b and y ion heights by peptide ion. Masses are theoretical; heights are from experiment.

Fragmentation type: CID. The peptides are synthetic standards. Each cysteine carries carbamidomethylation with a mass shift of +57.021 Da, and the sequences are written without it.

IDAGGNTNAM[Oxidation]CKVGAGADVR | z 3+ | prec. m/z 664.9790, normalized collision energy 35
pic 229.118 / 10 b2
pic 274.187 / 37 y2
pic 294.659 / 2 y6 2+
pic 300.155 / 5 b3
pic 357.177 / 2 b4
pic 372.704 / 4 y8 2+
pic 389.214 / 2 y3
pic 414.198 / 1 b5
pic 436.751 / 3 y9 2+
pic 460.251 / 2 y4
pic 517.273 / 24 y5
pic 528.241 / 5 b6
pic 588.310 / 8 y6
pic 590.284 / 12 y11 2+
pic 625.269 / 4 b12 2+
pic 625.803 / 13 y12 2+
pic 629.289 / 6 b7
pic 645.331 / 38 y7
pic 674.803 / 4 b13 2+
pic 682.824 / 19 y13 2+
pic 703.314 / 4 b14 2+
pic 733.348 / 24 y14 2+
pic 738.832 / 5 b15 2+
pic 743.332 / 2 b8
pic 744.400 / 8 y8
pic 767.343 / 3 b16 2+
pic 790.369 / 16 y15 2+
pic 802.861 / 2 b17 2+
pic 814.369 / 2 b9
pic 818.880 / 31 y16 2+
pic 847.391 / 63 y17 2+
pic 860.375 / 74 b18 2+
pic 872.495 / 2 y9
pic 882.909 / 100 y18 2+
pic 940.423 / 43 y19 2+
pic 961.404 / 2 b10
pic 1121.435 / 2 b11
pic 1348.598 / 2 b13

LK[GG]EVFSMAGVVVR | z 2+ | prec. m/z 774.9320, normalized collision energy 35
pic 274.187 / 7 y2
pic 300.695 / 3 y6 2+
pic 356.229 / 22 b2
pic 373.256 / 30 y3
pic 409.731 / 2 y8 2+
pic 472.324 / 9 y4
pic 475.244 / 1 b7 2+
pic 483.265 / 1 y9 2+
pic 485.272 / 30 b3
pic 510.763 / 1 b8 2+
pic 529.346 / 34 y5
pic 532.800 / 2 y10 2+
pic 539.273 / 3 b9 2+
pic 584.340 / 32 b4
pic 588.808 / 2 b10 2+
pic 597.321 / 1 y11 2+
pic 600.383 / 35 y6
pic 638.342 / 4 b11 2+
pic 687.876 / 3 b12 2+
pic 718.390 / 60 y12 2+
pic 731.409 / 63 b5
pic 818.455 / 73 y8
pic 949.481 / 18 b7
pic 965.524 / 90 y9
pic 1020.518 / 22 b8
pic 1064.592 / 52 y10
pic 1077.540 / 5 b9
pic 1176.608 / 30 b10
pic 1193.635 / 100 y11
pic 1275.677 / 9 b11
pic 1374.745 / 9 b12

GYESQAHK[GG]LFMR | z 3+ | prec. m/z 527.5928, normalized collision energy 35
pic 221.092 / 9 b2
pic 350.135 / 2 b3
pic 404.729 / 3 y5 2+
pic 437.167 / 1 b4
pic 453.228 / 5 y3
pic 473.258 / 4 y6 2+
pic 508.777 / 16 y7 2+
pic 565.225 / 6 b5
pic 566.312 / 2 y4
pic 572.806 / 4 y8 2+
pic 616.322 / 38 y9 2+
pic 638.309 / 1 b10 2+
pic 680.843 / 100 y10 2+
pic 703.830 / 1 b11 2+

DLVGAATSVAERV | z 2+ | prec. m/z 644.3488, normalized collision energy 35
pic 229.118 / 6 b2
pic 274.187 / 7 y2
pic 328.187 / 7 b3
pic 385.208 / 3 b4
pic 403.230 / 10 y3
pic 456.245 / 12 b5
pic 474.267 / 23 y4
pic 480.759 / 1 y10 2+
pic 527.282 / 13 b6
pic 530.293 / 19 y11 2+
pic 573.336 / 12 y5
pic 585.809 / 100 b12 2+
pic 628.330 / 11 b7
pic 660.367 / 16 y6
pic 715.362 / 8 b8
pic 761.415 / 22 y7
pic 814.430 / 9 b9
pic 832.452 / 21 y8
pic 885.468 / 8 b10
pic 903.489 / 5 y9
pic 960.511 / 26 y10
pic 1014.510 / 6 b11
pic 1059.579 / 2 y11

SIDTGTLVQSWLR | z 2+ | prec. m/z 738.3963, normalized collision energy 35
pic 288.203 / 14 y2
pic 316.150 / 6 b3
pic 417.198 / 8 b4
pic 474.219 / 33 b5
pic 530.301 / 3 y9 2+
pic 561.314 / 65 y4
pic 575.267 / 10 b6
pic 580.825 / 8 y10 2+
pic 638.338 / 38 y11 2+
pic 688.351 / 25 b7
pic 689.373 / 89 y5
pic 787.420 / 25 b8
pic 788.441 / 100 y6
pic 901.525 / 36 y7
pic 915.478 / 30 b9
pic 1002.510 / 32 b10
pic 1059.595 / 29 y9
pic 1160.642 / 14 y10
pic 1188.589 / 10 b11
pic 1275.669 / 17 y11
pic 1301.674 / 10 b12

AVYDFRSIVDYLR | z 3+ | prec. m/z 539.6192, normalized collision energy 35
pic 171.113 / 3 b2
pic 333.184 / 1 y5 2+
pic 376.690 / 1 b6 2+
pic 449.203 / 2 b4
pic 451.266 / 2 y3
pic 476.748 / 4 b8 2+
pic 511.293 / 12 y8 2+
pic 526.282 / 2 b9 2+
pic 566.293 / 4 y4
pic 583.796 / 1 b10 2+
pic 584.827 / 5 y9 2+
pic 642.341 / 8 y10 2+
pic 665.362 / 8 y5
pic 723.872 / 100 y11 2+

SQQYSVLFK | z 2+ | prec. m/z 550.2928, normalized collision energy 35
pic 216.098 / 27 b2
pic 294.181 / 8 y2
pic 344.156 / 9 b3
pic 407.265 / 9 y3
pic 442.747 / 4 y7 2+
pic 506.334 / 6 y4
pic 507.220 / 9 b4
pic 593.366 / 15 y5
pic 594.252 / 5 b5
pic 693.320 / 3 b6
pic 756.429 / 41 y6
pic 806.404 / 5 b7
pic 884.488 / 100 y7
pic 953.473 / 6 b8

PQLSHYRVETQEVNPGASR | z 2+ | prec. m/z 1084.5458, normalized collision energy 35
pic 339.203 / 4 b3
pic 390.210 / 4 y4
pic 426.235 / 5 b4
pic 487.262 / 41 y5
pic 563.294 / 7 b5
pic 601.305 / 17 y6
pic 643.820 / 2 y12 2+
pic 670.341 / 2 b11 2+
pic 700.374 / 69 y7
pic 721.871 / 2 y13 2+
pic 726.357 / 18 b6
pic 734.863 / 8 b12 2+
pic 784.397 / 8 b13 2+
pic 803.403 / 7 y14 2+
pic 829.416 / 16 y8
pic 841.418 / 20 b14 2+
pic 871.932 / 14 y15 2+
pic 882.458 / 22 b7
pic 889.945 / 4 b15 2+
pic 915.448 / 14 y16 2+
pic 918.455 / 7 b16 2+
pic 953.974 / 14 b17 2+
pic 957.475 / 14 y9
pic 971.990 / 27 y17 2+
pic 981.526 / 8 b8
pic 997.490 / 8 b18 2+
pic 1036.019 / 12 y18 2+
pic 1058.522 / 100 y10
pic 1110.569 / 66 b9
pic 1187.565 / 30 y11
pic 1211.617 / 4 b10
pic 1286.634 / 41 y12
pic 1339.675 / 13 b11
pic 1442.735 / 6 y13
pic 1468.718 / 70 b12
pic 1567.786 / 25 b13
pic 1605.798 / 2 y14
pic 1681.829 / 69 b14
pic 1835.903 / 1 b16
pic 1906.941 / 2 b17
pic 1993.973 / 5 b18

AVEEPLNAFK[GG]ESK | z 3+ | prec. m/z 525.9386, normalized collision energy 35
pic 171.113 / 8 b2
pic 234.145 / 2 y2
pic 300.155 / 1 b3
pic 376.701 / 1 y5 2+
pic 429.198 / 2 b4
pic 469.241 / 5 y7 2+
pic 574.309 / 14 y9 2+
pic 605.325 / 2 y4
pic 607.314 / 2 b10 2+
pic 638.830 / 8 y10 2+
pic 639.335 / 5 b6
pic 703.352 / 100 y11 2+
pic 752.394 / 2 y5
pic 753.378 / 4 b7
pic 823.431 / 1 y6

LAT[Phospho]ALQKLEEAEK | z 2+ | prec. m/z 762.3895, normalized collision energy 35
pic 276.155 / 8 y2
pic 347.193 / 26 y3
pic 359.685 / 5 y6 2+
pic 366.142 / 7 b3
pic 403.712 / 2 b7 2+
pic 423.732 / 3 y7 2+
pic 437.180 / 5 b4
pic 460.254 / 4 b8 2+
pic 476.235 / 23 y4
pic 487.761 / 8 y8 2+
pic 524.776 / 3 b9 2+
pic 544.303 / 11 y9 2+
pic 550.264 / 5 b5
pic 579.822 / 100 y10 2+
pic 605.278 / 23 y5
pic 624.815 / 7 b11 2+
pic 678.322 / 9 b6
pic 718.362 / 48 y6
pic 806.417 / 4 b7
pic 846.457 / 26 y7
pic 919.501 / 8 b8
pic 974.515 / 43 y8
pic 1048.544 / 10 b9
pic 1087.599 / 34 y9
pic 1158.636 / 25 y10
pic 1177.586 / 10 b10
pic 1248.624 / 6 b11
pic 1377.666 / 15 b12

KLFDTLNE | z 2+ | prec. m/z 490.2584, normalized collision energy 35
pic 148.060 / 15 y1
pic 242.186 / 9 b2
pic 262.103 / 55 y2
pic 359.710 / 15 b6 2+
pic 375.187 / 12 y3
pic 389.255 / 36 b3
pic 416.732 / 12 b7 2+
pic 476.235 / 21 y4
pic 504.282 / 18 b4
pic 591.262 / 24 y5
pic 605.329 / 27 b5
pic 718.413 / 100 b6
pic 738.330 / 12 y6
pic 832.456 / 85 b7

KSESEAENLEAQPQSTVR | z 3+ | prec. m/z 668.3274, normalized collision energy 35
pic 274.187 / 2 y2
pic 295.666 / 1 y5 2+
pic 344.193 / 28 y6 2+
pic 345.177 / 2 b3
pic 375.235 / 3 y3
pic 381.169 / 2 b7 2+
pic 408.222 / 5 y7 2+
pic 432.209 / 2 b4
pic 438.191 / 2 b8 2+
pic 443.741 / 3 y8 2+
pic 462.267 / 10 y4
pic 494.733 / 7 b9 2+
pic 508.262 / 4 y9 2+
pic 559.254 / 27 b10 2+
pic 561.251 / 7 b5
pic 564.804 / 2 y10 2+
pic 590.326 / 5 y5
pic 594.773 / 30 b11 2+
pic 621.826 / 4 y11 2+
pic 632.289 / 10 b6
pic 658.802 / 94 b12 2+
pic 686.347 / 3 y12 2+
pic 687.378 / 100 y6
pic 707.328 / 3 b13 2+
pic 761.331 / 5 b7
pic 771.358 / 4 b14 2+
pic 786.387 / 2 y14 2+
pic 814.874 / 2 b15 2+
pic 815.437 / 18 y7
pic 829.903 / 2 y15 2+
pic 865.397 / 3 b16 2+
pic 875.374 / 7 b8
pic 886.474 / 16 y8
pic 894.424 / 2 y16 2+
pic 914.932 / 3 b17 2+
pic 937.940 / 1 y17 2+
pic 988.458 / 8 b9
pic 1015.517 / 4 y9
pic 1117.501 / 11 b10
pic 1188.538 / 7 b11
pic 1316.596 / 10 b12

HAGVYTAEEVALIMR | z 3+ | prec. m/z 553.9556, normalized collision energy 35
pic 175.119 / 5 y1
pic 302.186 / 1 y5 2+
pic 306.159 / 37 y2
pic 350.674 / 2 b7 2+
pic 351.720 / 4 y6 2+
pic 365.193 / 1 b4
pic 415.196 / 7 b8 2+
pic 416.241 / 2 y7 2+
pic 419.243 / 55 y3
pic 479.717 / 26 b9 2+
pic 480.763 / 6 y8 2+
pic 516.281 / 2 y9 2+
pic 528.257 / 3 b5
pic 529.251 / 88 b10 2+
pic 532.328 / 56 y4
pic 564.770 / 31 b11 2+
pic 603.365 / 53 y5
pic 621.312 / 100 b12 2+
pic 629.304 / 5 b6
pic 677.854 / 91 b13 2+
pic 700.341 / 9 b7
pic 702.433 / 13 y6
pic 743.374 / 33 b14 2+
pic 829.384 / 6 b8
pic 831.476 / 8 y7
pic 958.427 / 18 b9
pic 960.518 / 2 y8
pic 1057.495 / 1 b10
pic 1128.532 / 3 b11
pic 1241.616 / 2 b12

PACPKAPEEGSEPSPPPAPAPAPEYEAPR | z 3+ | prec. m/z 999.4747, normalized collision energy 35
pic 599.299 / 3 y11 2+
pic 635.315 / 2 y5
pic 683.344 / 2 y13 2+
pic 719.319 / 2 b14 2+
pic 731.870 / 10 y14 2+
pic 767.846 / 3 b15 2+
pic 780.396 / 100 y15 2+
pic 816.372 / 2 b16 2+
pic 823.912 / 1 y16 2+
pic 861.410 / 5 y7
pic 872.439 / 17 y17 2+
pic 900.417 / 12 b18 2+
pic 980.451 / 1 b9
pic 984.462 / 5 b20 2+
pic 1029.500 / 8 y9
pic 1068.507 / 4 b22 2+
pic 1181.555 / 1 b24 2+
pic 1186.556 / 2 y23 2+
pic 1197.590 / 14 y11
pic 1222.074 / 1 y24 2+
pic 1253.547 / 11 b12
pic 1327.608 / 1 b26 2+
pic 1334.648 / 2 y26 2+
pic 1363.126 / 2 b27 2+
pic 1365.680 / 4 y13
pic 1437.631 / 19 b14
pic 1462.733 / 4 y14
pic 1559.785 / 2 y15
pic 1799.827 / 1 b18